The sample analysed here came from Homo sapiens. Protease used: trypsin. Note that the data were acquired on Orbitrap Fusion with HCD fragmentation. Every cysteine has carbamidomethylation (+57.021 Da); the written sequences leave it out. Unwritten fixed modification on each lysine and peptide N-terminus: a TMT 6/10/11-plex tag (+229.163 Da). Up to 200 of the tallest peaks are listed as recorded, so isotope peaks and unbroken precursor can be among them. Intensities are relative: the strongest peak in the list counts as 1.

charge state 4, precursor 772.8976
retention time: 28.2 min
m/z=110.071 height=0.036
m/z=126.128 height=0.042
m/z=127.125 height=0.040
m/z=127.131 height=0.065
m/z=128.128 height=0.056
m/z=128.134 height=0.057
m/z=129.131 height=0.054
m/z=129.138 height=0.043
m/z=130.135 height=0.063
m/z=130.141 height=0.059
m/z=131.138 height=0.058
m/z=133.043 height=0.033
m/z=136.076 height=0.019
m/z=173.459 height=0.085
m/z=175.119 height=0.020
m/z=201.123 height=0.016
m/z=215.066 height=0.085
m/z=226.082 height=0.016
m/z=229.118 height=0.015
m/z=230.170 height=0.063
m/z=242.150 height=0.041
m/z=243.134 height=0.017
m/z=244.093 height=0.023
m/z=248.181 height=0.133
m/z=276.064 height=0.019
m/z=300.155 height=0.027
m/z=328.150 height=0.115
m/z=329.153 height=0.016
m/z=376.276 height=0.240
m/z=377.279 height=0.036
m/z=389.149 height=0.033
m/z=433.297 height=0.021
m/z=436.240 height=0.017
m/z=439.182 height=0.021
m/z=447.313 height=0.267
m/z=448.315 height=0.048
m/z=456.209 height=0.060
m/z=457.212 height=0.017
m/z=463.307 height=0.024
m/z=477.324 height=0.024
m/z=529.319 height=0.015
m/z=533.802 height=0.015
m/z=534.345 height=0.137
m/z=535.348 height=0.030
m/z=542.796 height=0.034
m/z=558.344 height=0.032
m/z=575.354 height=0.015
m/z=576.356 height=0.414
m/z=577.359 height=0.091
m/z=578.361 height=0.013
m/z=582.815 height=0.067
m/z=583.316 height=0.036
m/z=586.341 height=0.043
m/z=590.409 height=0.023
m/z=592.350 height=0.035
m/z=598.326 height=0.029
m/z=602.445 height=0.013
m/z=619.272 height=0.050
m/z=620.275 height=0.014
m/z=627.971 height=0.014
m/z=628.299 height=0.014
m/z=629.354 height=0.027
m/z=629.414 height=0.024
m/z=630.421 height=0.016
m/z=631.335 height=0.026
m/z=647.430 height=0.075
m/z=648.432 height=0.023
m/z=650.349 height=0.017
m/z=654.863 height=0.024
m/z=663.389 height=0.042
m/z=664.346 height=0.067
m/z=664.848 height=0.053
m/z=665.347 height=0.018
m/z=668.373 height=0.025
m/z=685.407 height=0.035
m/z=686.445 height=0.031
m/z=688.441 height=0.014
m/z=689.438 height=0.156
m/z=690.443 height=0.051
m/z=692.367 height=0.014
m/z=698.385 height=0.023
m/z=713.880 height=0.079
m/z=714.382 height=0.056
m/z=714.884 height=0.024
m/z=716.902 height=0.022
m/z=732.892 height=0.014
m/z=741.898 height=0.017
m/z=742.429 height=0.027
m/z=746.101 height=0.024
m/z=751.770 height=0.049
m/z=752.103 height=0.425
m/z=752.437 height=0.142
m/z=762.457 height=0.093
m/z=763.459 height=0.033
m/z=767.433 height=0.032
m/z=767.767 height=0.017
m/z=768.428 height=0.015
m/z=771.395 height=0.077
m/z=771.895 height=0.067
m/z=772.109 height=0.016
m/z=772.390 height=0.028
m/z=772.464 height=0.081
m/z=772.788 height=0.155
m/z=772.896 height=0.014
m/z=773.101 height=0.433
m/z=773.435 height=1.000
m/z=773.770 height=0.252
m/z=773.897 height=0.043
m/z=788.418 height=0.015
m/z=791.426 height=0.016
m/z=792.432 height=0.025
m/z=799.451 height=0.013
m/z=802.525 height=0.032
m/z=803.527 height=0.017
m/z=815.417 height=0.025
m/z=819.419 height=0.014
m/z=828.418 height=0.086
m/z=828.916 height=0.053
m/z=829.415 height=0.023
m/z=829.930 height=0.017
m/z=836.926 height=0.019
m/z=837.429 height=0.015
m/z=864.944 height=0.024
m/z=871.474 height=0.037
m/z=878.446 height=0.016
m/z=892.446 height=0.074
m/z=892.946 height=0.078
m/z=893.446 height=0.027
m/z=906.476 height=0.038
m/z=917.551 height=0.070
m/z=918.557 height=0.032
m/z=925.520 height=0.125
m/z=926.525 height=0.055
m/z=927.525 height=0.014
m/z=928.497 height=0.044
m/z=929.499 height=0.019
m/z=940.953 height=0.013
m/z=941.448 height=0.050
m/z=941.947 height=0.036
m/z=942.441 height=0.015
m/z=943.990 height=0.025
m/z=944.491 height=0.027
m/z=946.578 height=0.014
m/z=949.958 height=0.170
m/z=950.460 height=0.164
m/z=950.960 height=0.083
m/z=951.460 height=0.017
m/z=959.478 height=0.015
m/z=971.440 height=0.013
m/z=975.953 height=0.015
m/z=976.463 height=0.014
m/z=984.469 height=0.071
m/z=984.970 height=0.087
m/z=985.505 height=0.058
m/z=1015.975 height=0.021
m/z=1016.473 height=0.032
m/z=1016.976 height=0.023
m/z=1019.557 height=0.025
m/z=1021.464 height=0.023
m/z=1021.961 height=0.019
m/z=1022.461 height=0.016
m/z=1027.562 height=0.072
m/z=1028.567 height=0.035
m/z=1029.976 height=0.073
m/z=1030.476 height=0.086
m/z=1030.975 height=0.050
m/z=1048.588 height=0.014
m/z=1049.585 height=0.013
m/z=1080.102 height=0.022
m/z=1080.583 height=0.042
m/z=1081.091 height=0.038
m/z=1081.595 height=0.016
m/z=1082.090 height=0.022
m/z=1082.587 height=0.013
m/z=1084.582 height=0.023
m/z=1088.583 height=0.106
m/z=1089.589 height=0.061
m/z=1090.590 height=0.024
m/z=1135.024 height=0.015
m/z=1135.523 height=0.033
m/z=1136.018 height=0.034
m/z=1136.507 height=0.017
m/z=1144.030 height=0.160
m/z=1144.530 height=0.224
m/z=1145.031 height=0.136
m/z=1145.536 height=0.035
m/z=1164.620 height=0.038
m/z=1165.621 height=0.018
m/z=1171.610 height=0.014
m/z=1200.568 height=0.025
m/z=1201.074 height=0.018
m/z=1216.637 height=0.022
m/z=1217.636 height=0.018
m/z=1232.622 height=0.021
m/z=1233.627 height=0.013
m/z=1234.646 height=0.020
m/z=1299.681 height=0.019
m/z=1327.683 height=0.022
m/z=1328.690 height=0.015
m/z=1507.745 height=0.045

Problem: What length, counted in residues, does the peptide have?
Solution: It contains 23 residues.

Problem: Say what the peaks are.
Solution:
* 376.276 = y1
* 447.313 = y2
* 576.356 = y3
* 689.438 = y4
* 802.525 = y5
* 917.551 = y6
* 529.319 = b3
* 586.341 = b4
* 685.407 = b5
* 799.451 = b6
* 928.497 = b7
* 1027.562 = b8
* 1164.620 = b9
* 582.815 = b9^2
* 1327.683 = b10
* 664.346 = b10^2
* 713.880 = b11^2
* 828.418 = b13^2
* 892.446 = b14^2
* 949.958 = b15^2
* 1029.976 = b16^2
* 1144.030 = b18^2
* 1200.568 = b19^2
* 558.344 = y3-H2O
* 940.953 = b15-H2O^2
* 941.448 = b15-NH3^2
* 1021.464 = b16-NH3^2
* 1135.024 = b18-H2O^2
* 1135.523 = b18-NH3^2
* 772.896 = parent^4
* 201.123 = int. EV-CO
* 226.082 = int. NE-H2O
* 229.118 = int. EV
* 243.134 = int. IE
* 244.093 = int. NE
* 276.064 = int. DC
* 389.149 = int. DCI
* 110.071 = immonium H
* 133.043 = immonium C(cam)
* 136.076 = immonium Y
* 230.170 = tag ion
* 126.128 = tag reporter
* 127.125 = tag reporter
* 127.131 = tag reporter
* 128.128 = tag reporter
* 128.134 = tag reporter
* 129.131 = tag reporter
* 129.138 = tag reporter
* 130.135 = tag reporter
* 130.141 = tag reporter
* 131.138 = tag reporter
* 377.279 = y1 iso1
* 448.315 = y2 iso1
* 577.359 = y3 iso1
* 578.361 = y3 iso2
* 583.316 = b9^2 iso1
* 664.848 = b10^2 iso1
* 665.347 = b10^2 iso2
* 690.443 = y4 iso1
* 714.382 = b11^2 iso1
* 714.884 = b11^2 iso2
* 803.527 = y5 iso1
* 828.916 = b13^2 iso1
* 829.415 = b13^2 iso2
* 892.946 = b14^2 iso1
* 893.446 = b14^2 iso2
* 918.557 = y6 iso1
* 929.499 = b7 iso1
* 941.947 = b15-NH3^2 iso1
* 942.441 = b15-NH3^2 iso2
* 950.460 = b15^2 iso1
* 950.960 = b15^2 iso2
* 951.460 = b15^2 iso3
* 1021.961 = b16-NH3^2 iso1
* 1022.461 = b16-NH3^2 iso2
* 1028.567 = b8 iso1
* 1030.476 = b16^2 iso1
* 1030.975 = b16^2 iso2
* 1136.018 = b18-NH3^2 iso1
* 1144.530 = b18^2 iso1
* 1145.031 = b18^2 iso2
* 1145.536 = b18^2 iso3
* 1165.621 = b9 iso1
* 1201.074 = b19^2 iso1
* 1328.690 = b10 iso1

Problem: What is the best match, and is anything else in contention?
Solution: EGLGVNEVHYVDNQDCIDLIEAK
Posterior probability: 99%

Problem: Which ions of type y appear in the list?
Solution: y1, y2, y3, y4, y5 and y6.

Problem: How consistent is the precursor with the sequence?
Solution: Referenced to the computed m/z of 772.8970, the error is +0.8 ppm.